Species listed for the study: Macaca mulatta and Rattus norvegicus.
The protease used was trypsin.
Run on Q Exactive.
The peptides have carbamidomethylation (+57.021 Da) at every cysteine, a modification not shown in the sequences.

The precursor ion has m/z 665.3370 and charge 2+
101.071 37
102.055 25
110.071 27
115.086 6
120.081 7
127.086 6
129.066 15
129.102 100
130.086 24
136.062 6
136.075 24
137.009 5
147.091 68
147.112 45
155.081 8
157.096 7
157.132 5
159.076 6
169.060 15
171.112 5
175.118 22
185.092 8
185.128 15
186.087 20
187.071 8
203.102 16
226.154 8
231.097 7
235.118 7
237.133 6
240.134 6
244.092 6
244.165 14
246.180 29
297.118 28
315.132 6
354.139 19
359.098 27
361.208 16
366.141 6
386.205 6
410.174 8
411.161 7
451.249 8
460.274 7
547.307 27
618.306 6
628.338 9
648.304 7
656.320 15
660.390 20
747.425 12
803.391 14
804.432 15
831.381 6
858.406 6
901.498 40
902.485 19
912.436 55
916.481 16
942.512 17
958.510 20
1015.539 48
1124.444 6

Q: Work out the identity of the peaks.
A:
- imm Q, 101.071
- a(1), 102.055
- y(1)-H2O, 129.102
- y(1)-NH3, 130.086
- y(1), 147.112
- a(2), 159.076
- b(2)-H2O, 169.060
- b(2), 187.071
- y(2), 246.180
- b(3)-H2O, 297.118
- b(3), 315.132
- b(4)-H2O, 354.139
- y(3), 361.208
- b(5)-H2O, 411.161
- y(9)++, 451.249
- y(4), 460.274
- y(5), 547.307
- y(6), 660.390
- y(7), 747.425
- y(9), 901.498
- y(10), 958.510
- y(11), 1015.539

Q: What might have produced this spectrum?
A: EGQGGPGSISVDVK [99%]

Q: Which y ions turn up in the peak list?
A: y1, y2, y3, y4, y5, y6, y7, y9, y10 and y11.